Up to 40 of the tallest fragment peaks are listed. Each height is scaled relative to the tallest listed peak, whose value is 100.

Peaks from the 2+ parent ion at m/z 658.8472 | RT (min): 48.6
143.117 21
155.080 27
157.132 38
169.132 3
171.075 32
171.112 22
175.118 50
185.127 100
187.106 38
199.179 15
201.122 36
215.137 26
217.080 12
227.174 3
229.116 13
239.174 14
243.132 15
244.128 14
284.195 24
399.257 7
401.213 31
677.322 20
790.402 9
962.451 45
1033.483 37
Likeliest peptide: IAVAGDLFQ[Deamidated]PER
Confidence in the match: 0.95
Modified residues: deamidation on Q9
Formula: C59H93N15O19
Theoretical neutral mass: 1315.6772 Da
Error: +2.0 ppm
Backbone bonds with an ion: 7 of 11
Species: Homo sapiens
Ions assigned:
143.117 21 int(AV-CO)
155.080 27 unassigned
157.132 38 a2
169.132 3 unassigned
171.075 32 unassigned
171.112 22 int(AV)
175.118 50 y1
185.127 100 b2
187.106 38 unassigned
199.179 15 unassigned
201.122 36 int(DL-CO)
215.137 26 unassigned
217.080 12 unassigned
227.174 3 unassigned
229.116 13 int(DL)
239.174 14 unassigned
243.132 15 unassigned
244.128 14 unassigned
284.195 24 b3
399.257 7 unassigned
401.213 31 y3
677.322 20 y5
790.402 9 y6
962.451 45 y8
1033.483 37 y9

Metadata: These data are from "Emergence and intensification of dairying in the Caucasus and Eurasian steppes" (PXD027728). Taxonomy: Homo sapiens. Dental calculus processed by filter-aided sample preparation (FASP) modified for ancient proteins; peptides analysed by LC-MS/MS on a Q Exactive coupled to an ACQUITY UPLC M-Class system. Recorded for this sample: material: dental calculus. enzyme=trypsin. Data acquired on Q Exactive.